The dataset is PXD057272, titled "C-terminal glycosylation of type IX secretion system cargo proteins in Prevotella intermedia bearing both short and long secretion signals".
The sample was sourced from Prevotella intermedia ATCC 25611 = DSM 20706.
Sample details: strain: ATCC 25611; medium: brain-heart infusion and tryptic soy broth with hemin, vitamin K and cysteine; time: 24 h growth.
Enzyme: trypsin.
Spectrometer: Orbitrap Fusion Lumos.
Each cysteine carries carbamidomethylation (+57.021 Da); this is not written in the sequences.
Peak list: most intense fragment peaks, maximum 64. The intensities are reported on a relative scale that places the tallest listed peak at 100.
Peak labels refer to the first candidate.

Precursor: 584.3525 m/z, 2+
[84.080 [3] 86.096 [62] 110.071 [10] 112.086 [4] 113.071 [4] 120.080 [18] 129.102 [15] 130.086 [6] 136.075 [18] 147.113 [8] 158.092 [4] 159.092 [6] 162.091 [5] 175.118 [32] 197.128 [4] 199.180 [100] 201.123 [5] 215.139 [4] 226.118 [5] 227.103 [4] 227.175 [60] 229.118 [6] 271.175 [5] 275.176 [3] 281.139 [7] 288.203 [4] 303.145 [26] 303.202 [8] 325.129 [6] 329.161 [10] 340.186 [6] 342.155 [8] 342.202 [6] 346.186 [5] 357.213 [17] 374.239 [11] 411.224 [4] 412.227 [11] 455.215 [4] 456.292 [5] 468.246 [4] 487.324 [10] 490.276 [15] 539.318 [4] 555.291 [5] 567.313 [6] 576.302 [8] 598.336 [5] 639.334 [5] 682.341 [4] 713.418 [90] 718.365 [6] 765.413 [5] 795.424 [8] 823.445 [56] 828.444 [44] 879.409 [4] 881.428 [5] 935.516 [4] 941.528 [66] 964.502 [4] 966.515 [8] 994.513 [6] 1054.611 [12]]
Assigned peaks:
mz,ion
84.080,imm. K-NH3
86.096,imm. L/I
129.102,y1-H2O
130.086,y1-NH3
147.113,y1
199.180,a2
201.123,internal-ID-CO
227.103,internal-PE
227.175,b2
229.118,internal-ID
303.202,y3
340.186,internal-PEL
342.202,internal-LID
357.213,y7^2
374.239,y4
411.224,internal-PELA
455.215,internal-IDPE
468.246,internal-PELAG
487.324,y5
567.313,internal-PELAGV
713.418,y7
828.444,y8
941.528,y9
1054.611,y10
Putative peptide: ILIDPELAGVK, probability 99%
Mods: none
Theoretical neutral mass: 1166.6911 Da
Mass error: -0.5 ppm
Bond coverage: 8 of 10
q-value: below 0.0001
Observed mass: 1166.690 Da